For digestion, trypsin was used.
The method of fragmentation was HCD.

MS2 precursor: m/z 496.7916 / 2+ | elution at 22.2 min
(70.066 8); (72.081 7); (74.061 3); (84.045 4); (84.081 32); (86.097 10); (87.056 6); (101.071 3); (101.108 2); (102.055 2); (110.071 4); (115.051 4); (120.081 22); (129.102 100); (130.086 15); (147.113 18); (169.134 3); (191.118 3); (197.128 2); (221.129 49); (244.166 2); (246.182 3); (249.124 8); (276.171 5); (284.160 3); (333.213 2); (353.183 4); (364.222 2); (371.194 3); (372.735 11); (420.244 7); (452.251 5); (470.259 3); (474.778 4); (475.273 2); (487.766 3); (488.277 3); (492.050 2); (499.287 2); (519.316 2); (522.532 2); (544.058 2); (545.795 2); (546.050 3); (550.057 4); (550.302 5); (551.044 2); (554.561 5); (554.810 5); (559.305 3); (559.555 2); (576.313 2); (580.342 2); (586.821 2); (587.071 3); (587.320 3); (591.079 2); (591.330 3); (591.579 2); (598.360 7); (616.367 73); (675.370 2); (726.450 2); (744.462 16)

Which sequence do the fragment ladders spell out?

A neutral mass of 991.569 Da follows from the precursor at m/z 496.7916 with charge 2+.

With water plus a proton (19.018) as the starting point, the y ladder from the C-terminus reads:
y1 147.113: +128.095 = K
y2 246.182: +99.069 = V
y3 333.213: +87.031 = S
y4 420.244: +87.031 = S
y5 519.316: +99.072 = V
y6 616.367: +97.051 = P
y7 744.462: +128.095 = K
What is left from the last y ion to MH+: 248.11 = a mass that would fit F + T

The steps fix [248.11]KPVSSVK, where a mass stands for residues that they leave open.

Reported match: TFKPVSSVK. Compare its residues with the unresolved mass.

The gap of 248.11 is TF, calculated 248.116.
Whole peptide: calculated 991.570 Da, measured 991.569.

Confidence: 99%
Peak labels: y1-H2O (129.102); y6 (616.367); a2 (221.129); imm. K-NH3 (84.081); imm. F (120.081); y1 (147.113); y7 (744.462); y1-NH3 (130.086); y7^2 (372.735); b2 (249.124); imm. P (70.066); imm. V (72.081); y6-H2O (598.360); y4 (420.244); internal FK (276.171); y2 (246.182); internal PVSSV (470.259); a1 (74.061); internal PVS (284.160); internal PVSS (371.194); internal PV-CO (169.134); precursor-NH3^2 (488.277); y7-NH3^2 (364.222); y5 (519.316); y7-H2O (726.450); y3 (333.213); internal PV (197.128); imm. K (101.108)